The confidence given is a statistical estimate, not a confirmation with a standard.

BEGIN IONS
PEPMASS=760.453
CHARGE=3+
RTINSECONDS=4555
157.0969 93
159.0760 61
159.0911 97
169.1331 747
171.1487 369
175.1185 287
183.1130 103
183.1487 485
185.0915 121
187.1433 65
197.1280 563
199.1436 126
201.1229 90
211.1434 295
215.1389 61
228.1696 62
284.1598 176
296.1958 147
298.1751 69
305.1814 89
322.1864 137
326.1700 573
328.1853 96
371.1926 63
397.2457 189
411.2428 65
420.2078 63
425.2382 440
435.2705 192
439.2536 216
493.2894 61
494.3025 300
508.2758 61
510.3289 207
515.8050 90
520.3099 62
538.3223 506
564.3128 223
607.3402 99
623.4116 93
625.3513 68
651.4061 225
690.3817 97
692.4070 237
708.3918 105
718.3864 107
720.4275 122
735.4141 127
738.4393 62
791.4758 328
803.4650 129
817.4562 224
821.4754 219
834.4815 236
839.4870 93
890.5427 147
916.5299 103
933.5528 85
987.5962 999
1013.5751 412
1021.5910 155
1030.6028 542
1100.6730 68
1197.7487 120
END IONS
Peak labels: no ion series assigned
ID: unidentified

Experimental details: Digestion was done with trypsin. The fragmentation method was HCD.